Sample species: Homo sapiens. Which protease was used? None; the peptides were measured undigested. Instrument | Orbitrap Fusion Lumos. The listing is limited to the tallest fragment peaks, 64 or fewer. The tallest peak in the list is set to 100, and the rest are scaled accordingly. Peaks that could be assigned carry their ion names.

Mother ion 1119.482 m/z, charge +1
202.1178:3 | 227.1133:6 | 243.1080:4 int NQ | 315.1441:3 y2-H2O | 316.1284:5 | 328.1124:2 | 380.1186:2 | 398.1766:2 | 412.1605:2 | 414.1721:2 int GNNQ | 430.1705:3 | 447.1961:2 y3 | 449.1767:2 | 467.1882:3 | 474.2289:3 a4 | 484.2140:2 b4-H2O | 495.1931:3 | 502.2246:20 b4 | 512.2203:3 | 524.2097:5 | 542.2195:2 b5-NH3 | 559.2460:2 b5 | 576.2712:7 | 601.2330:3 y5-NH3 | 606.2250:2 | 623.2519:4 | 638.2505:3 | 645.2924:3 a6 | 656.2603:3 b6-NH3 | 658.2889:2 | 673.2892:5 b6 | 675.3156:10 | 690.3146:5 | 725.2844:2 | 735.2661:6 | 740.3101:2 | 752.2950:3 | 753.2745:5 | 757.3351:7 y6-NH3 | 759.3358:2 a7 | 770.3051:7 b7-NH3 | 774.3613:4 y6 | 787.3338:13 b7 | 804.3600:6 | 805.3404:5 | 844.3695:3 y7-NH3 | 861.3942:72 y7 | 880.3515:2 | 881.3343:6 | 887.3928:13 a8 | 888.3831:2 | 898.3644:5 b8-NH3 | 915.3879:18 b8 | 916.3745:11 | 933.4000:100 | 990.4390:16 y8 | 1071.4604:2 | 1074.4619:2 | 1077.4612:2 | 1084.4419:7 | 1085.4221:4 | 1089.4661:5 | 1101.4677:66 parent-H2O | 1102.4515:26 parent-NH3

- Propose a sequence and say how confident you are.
  EESRGNNQW (secure)